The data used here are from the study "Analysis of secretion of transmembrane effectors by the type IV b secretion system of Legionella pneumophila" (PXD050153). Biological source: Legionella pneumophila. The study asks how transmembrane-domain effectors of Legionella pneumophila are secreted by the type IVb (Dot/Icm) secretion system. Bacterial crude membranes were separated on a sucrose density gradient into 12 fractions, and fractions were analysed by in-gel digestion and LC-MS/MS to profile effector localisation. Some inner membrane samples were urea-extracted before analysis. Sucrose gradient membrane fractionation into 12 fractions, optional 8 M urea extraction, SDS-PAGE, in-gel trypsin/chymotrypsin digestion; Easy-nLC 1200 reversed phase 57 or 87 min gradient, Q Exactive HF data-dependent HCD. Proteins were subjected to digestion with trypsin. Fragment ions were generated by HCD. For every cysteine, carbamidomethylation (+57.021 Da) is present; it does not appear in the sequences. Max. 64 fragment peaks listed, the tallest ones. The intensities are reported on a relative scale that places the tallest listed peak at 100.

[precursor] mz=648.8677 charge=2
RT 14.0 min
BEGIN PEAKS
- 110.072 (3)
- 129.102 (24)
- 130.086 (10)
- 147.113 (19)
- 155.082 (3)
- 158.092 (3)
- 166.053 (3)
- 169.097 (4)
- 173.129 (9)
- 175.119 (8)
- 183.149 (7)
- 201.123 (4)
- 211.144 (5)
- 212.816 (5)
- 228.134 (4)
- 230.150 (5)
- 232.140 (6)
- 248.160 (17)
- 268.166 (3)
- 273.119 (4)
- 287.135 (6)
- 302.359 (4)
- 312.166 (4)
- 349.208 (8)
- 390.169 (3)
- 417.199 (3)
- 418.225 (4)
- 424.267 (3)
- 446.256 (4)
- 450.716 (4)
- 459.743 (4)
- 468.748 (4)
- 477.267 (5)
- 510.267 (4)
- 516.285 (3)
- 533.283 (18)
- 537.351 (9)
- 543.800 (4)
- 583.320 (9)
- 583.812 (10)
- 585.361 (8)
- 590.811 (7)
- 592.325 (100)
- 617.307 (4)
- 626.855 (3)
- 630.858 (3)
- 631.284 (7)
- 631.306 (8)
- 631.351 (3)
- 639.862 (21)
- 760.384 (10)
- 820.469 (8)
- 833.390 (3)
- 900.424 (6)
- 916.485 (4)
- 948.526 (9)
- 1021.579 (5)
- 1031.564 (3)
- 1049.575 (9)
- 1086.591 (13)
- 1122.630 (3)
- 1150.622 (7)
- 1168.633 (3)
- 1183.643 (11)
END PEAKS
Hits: {"IPGIRPGEQTTK": "99%"}
Calculated monoisotopic mass: 1295.7197 Da; Mass error: +0.8 ppm; Protein's organism: Legionella pneumophila; Precursor neutral mass: 1295.721 Da; Termini: one end was not made by the enzyme; Residues whose order the peaks leave open: P6-E8
Assignments: y1-H2O at 129.102, y1-NH3 at 130.086, y1 at 147.113, internal PG at 155.082, a2 at 183.149, b2 at 211.144, y2-H2O at 230.150, y2 at 248.160, b3 at 268.166, y3 at 349.208, internal PGIR at 424.267, y4 at 477.267, b10-H2O 2+ at 516.285, b5 at 537.351, y10 2+ at 543.800, y11-H2O 2+ at 583.320, y11-NH3 2+ at 583.812, y11 2+ at 592.325, p-H2O 2+ at 639.862, y7 at 760.384, b8 at 820.469, y8 at 916.485, b9 at 948.526, a10 at 1021.579, b10-H2O at 1031.564, b10 at 1049.575, y10 at 1086.591, a11 at 1122.630, b11 at 1150.622, y11 at 1183.643